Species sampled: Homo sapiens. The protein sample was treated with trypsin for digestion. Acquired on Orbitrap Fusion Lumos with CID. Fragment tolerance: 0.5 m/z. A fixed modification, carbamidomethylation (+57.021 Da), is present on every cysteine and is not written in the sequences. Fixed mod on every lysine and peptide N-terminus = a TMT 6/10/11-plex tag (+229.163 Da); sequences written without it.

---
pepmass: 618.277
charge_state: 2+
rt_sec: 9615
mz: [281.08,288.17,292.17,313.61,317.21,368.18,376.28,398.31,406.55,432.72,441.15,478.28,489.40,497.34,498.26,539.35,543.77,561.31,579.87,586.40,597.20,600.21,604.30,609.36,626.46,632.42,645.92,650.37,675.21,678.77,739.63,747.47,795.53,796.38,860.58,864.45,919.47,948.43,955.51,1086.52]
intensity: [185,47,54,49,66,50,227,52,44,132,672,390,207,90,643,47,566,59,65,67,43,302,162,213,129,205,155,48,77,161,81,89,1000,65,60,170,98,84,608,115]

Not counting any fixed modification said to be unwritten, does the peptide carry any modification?
No modifications to list.

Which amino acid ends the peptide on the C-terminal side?
Residue: methionine (M).

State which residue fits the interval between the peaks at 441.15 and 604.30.
Spacing 163.15 -> tyrosine (Y), residue mass 163.06.

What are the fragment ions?
281.08 -> y2, 441.15 -> y3, 604.30 -> y4, 675.21 -> y5, 919.47 -> y7, 317.21 -> b1, 561.31 -> b3, 632.42 -> b4, 795.53 -> b5, 955.51 -> b6, 1086.52 -> b7, 609.36 -> precursor-H2O^2, 796.38 -> b5 M+1

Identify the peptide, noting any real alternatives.
SPFAYCMM
Confidence: 99%
Other contenders: -

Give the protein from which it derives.
Coatomer subunit gamma-1 (COPG1, Q9Y678), residues 225 to 232.

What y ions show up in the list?
y2, y3, y4, y5 and y7.

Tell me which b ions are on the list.
b1, b3, b4, b5, b6 and b7.